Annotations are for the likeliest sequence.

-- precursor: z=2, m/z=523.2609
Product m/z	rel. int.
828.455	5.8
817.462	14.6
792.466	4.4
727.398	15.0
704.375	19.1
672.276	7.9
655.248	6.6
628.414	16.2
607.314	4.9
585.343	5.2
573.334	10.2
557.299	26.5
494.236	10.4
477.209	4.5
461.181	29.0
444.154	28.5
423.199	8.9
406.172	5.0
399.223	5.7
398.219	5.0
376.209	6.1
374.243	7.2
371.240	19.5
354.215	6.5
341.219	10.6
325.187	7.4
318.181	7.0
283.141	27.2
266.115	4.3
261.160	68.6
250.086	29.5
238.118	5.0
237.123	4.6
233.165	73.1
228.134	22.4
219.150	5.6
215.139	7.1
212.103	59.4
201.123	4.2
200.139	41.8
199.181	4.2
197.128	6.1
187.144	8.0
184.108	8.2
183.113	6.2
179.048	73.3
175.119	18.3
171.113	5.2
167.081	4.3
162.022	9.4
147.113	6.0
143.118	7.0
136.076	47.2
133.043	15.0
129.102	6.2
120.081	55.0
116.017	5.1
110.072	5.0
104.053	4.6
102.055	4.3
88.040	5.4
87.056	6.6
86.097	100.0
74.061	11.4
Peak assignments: {"86.097": "immonium L/I", "87.056": "immonium N", "120.081": "immonium F", "133.043": "immonium C(cam)", "179.048": "y1", "184.108": "internal PN-CO", "212.103": "internal PN", "233.165": "a2", "250.086": "y2", "261.160": "b2", "283.141": "internal PNA", "325.187": "internal LPN", "374.243": "b3", "423.199": "internal PNPN", "444.154": "y4-NH3", "461.181": "y4", "494.236": "internal PNPNA", "585.343": "b5", "655.248": "y6-NH3", "672.276": "y6"}
Call: FILPNPNAC(cam)
Conf.: 0.98
Lower-ranked matches: none in contention
Modified residues: carbamidomethylation on C9 | Monoisotopic mass: 1044.5063 Da | Precursor error: +1.0 ppm | Bond coverage: 5 of 8 | Protein: MD-2-related lipid-recognition domain-containing protein (PSYICH_LOCUS3732, A0A9P0G5H9) | Protein positions: 89-97 | Protein's organism: Psylliodes chrysocephalus

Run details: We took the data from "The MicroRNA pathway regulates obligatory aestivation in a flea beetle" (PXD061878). Organism: Psylliodes chrysocephalus. Sample conditions: material: whole body, adult females (pool of 4). For digestion, trypsin was used. Instrument = Q Exactive; fragmentation = HCD.